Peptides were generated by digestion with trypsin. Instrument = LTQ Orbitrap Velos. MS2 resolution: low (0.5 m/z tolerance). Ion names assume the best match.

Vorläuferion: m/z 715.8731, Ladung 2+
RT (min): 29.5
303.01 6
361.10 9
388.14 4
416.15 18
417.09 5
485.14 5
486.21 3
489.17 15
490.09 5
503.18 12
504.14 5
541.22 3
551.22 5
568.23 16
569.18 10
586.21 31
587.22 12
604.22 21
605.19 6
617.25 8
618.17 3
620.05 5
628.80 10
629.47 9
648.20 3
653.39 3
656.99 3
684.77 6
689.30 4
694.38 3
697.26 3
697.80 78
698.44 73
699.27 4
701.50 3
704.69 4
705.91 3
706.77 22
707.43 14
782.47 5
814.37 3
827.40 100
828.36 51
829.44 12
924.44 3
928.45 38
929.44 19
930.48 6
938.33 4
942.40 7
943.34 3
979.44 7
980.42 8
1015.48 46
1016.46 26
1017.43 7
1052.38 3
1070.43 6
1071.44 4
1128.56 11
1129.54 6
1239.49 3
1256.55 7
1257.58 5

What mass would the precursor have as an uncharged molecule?
Result 1429.732 Da; calc: (m/z − 1.00728) × 2.

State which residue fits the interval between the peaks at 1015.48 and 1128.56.
Difference 113.08, in line with leucine or isoleucine (L/I) (residue mass 113.08).

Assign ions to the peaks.
y(2) +WR (361.10) | y(3) +Q (489.17) | y(4) +Q (617.25) | y(6) +PL (827.40) | y(7) +T (928.45) | y(8) +S (1015.48) | y(9) +L (1128.56) | y(10)++ +Q (628.80) | b(3) +SSQ (303.01) | b(4) +L (416.15) | b(5) +S (503.18) | b(6) +T (604.22) | b(8) +PL (814.37) | b(9) +Q (942.40) | b(10) +Q (1070.43) | b(5)-H2O (485.14) | b(6)-H2O (586.21) | b(9)-H2O (924.44) | b(10)-H2O (1052.38) | a(4) (388.14) | precursor-H2O++ (706.77) | b(4) 13C (417.09) | y(3) 13C (490.09) | b(5) 13C (504.14) | b(6) 13C (605.19) | y(4) 13C (618.17) | y(6) 13C (828.36) | y(7) 13C (929.44) | b(9) 13C (943.34) | y(8) 13C (1016.46) | b(10) 13C (1071.44) | y(9) 13C (1129.54)

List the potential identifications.
SSQLSTPLQQWR
Reliability: 0.99

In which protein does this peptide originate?
Immunoglobulin delta heavy chain (P0DOX3), residues 196 to 207; it is shared, with other genes numbering 1.

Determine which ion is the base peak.
Identity of m/z 827.40: y(6) - the last 6 residues (PLQQWR), charge 1+.

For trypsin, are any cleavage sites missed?
Missed cleavages: none.

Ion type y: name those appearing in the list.
y2, y3, y4, y6, y7, y8, y9 and y10.